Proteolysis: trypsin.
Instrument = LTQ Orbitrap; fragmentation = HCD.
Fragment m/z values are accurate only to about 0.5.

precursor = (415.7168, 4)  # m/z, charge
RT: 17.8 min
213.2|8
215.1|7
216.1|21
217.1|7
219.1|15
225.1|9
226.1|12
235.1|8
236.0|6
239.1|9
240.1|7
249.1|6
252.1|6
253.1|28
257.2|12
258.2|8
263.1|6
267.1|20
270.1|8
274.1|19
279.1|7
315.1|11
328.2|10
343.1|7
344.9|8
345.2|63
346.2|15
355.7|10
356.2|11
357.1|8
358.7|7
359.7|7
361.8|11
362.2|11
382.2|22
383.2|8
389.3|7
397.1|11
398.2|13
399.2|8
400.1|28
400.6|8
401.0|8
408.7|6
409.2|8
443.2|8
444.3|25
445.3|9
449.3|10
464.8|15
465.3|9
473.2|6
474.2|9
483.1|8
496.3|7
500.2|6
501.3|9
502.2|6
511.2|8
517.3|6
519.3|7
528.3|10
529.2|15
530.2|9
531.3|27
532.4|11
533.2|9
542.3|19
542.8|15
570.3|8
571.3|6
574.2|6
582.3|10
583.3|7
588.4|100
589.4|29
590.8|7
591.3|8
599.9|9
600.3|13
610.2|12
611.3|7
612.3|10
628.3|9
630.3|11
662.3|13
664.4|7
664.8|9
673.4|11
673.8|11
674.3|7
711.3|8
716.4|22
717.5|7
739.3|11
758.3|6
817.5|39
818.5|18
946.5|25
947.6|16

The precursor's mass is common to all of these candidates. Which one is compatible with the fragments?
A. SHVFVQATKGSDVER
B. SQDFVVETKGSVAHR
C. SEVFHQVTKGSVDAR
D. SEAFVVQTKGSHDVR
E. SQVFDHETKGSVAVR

Which one? E, SQVFDHETKGSVAVR. Count the b and y ions that match: 9 for A, 9 for B, 10 for C, 8 for D and 21 for E.

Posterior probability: 99%
Peaks accounted for: {"b2": 216.1, "y2-NH3": 257.2, "y2": 274.1, "b3": 315.1, "y3-NH3": 328.2, "y3": 345.2, "y7^2": 358.7, "y8^2": 409.2, "y4": 444.3, "y4+i": 445.3, "y5": 531.3, "y5+i": 532.4, "y10^2": 542.3, "y6-H2O": 570.3, "y6": 588.4, "y6+i": 589.4, "y11^2 or b11-H2O^2": 599.9, "y12^2": 673.4, "y7": 716.4, "y7+i": 717.5, "y8": 817.5, "y8+i": 818.5, "y9": 946.5, "y9+i": 947.6}